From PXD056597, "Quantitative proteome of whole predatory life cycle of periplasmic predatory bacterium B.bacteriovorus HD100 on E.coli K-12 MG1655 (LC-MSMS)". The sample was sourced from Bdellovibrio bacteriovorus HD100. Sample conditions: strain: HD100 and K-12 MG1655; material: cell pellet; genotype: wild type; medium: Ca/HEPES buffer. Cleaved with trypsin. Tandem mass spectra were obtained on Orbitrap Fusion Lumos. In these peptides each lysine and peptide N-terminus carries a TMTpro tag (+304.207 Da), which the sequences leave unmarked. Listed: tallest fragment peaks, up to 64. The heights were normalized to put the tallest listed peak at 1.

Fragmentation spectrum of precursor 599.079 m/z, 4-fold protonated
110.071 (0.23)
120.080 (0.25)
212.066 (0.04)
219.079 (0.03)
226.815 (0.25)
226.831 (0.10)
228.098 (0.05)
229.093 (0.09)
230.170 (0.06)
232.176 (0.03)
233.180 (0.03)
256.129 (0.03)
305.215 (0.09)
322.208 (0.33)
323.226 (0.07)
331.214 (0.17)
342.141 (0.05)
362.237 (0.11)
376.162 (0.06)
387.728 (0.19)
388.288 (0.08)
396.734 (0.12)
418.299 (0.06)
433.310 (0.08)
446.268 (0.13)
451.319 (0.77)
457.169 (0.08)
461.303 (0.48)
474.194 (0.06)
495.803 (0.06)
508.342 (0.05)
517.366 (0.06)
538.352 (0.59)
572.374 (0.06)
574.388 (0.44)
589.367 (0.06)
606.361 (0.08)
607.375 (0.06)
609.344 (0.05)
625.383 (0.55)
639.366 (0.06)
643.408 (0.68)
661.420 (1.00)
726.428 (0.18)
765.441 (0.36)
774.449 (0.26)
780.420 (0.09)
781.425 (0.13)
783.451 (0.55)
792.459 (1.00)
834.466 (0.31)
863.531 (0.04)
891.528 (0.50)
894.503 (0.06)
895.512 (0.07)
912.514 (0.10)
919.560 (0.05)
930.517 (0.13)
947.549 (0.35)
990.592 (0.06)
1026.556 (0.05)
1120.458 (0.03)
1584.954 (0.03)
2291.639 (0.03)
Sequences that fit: {"GVISMVVSSANNFGTSSK": "99%"}
Mods: only the fixed ones
Share of listed intensity explained: 69%
Bonds covered: 13 of 17
Species: Bdellovibrio bacteriovorus
Measured neutral mass: 2392.287 Da
Marked peaks:
mz,ion
451.319,y1
538.352,y2
625.383,y3
726.428,y4
783.451,y5
930.517,y6
362.237,b1
461.303,b2
574.388,b3
661.420,b4
792.459,b5
891.528,b6
990.592,b7
607.375,y3-H2O
765.441,y5-H2O
912.514,y6-H2O
1026.556,y7-H2O
643.408,b4-H2O
774.449,b5-H2O
433.310,a2
863.531,a6
219.079,internal-SM
229.093,internal-NN
376.162,internal-NNF
120.080,immonium F
305.215,tag ion